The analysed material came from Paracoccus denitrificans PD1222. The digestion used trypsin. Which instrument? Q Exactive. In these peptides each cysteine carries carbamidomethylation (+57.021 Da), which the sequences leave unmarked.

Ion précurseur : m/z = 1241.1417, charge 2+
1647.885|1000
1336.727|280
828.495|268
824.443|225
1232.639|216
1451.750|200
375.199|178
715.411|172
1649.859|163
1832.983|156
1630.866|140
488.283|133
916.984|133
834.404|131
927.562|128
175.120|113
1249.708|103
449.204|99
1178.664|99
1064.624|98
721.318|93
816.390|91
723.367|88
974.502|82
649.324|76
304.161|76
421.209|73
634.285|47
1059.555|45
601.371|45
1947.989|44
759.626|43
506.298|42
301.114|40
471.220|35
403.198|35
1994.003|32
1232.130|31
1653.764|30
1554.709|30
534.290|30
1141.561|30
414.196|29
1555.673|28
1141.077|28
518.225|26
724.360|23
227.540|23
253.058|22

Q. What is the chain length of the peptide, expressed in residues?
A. 23 amino acid residues.

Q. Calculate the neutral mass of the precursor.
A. The m/z less the proton mass (1.00728), all multiplied by 2, is 2480.269 Da.

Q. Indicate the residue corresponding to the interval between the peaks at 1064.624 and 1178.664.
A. Delta = 114.040; match: asparagine (N) (residue mass 114.043).

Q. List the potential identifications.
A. LSYGLDGQPVDSANHVLNLLAER (confidence 99%)

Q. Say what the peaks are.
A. 175.12 = y1 | 301.11 = DGQ internal | 304.16 = y2 | 375.20 = y3 | 403.20 = b4-H2O | 414.20 = LDGQ internal | 421.21 = b4 | 449.20 = YGLD internal | 488.28 = y4 | 506.30 = a5 | 534.29 = b5 | 601.37 = y5 | 649.32 = b6 | 715.41 = y6 | 816.39 = b8-H2O | 824.44 = y15 2+ | 828.50 = y7 | 834.40 = b8 | 916.98 = y17 2+ | 927.56 = y8 | 974.50 = y18 2+ | 1059.56 = y20 2+ | 1064.62 = y9 | 1141.08 = y21 2+ | 1178.66 = y10 | 1232.13 = p-H2O 2+ | 1232.64 = p-NH3 2+ | 1249.71 = y11 | 1336.73 = y12 | 1451.75 = y13 | 1554.71 = b15 | 1630.87 = y15-NH3 | 1647.89 = y15 | 1653.76 = b16 | 1832.98 = y17 | 1947.99 = y18 | 1994.00 = b19

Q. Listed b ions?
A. b4, b5, b6, b8, b15, b16 and b19.

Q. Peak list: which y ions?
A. y1, y2, y3, y4, y5, y6, y7, y8, y9, y10, y11, y12, y13, y15, y17, y18, y20 and y21.

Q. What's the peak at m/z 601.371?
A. That peak, m/z 601.371, is y5: the last 5 residues (LLAER), charge 1+.

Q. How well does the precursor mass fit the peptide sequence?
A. The calculated m/z comes out at 1241.1403, for an error of +1.2 ppm.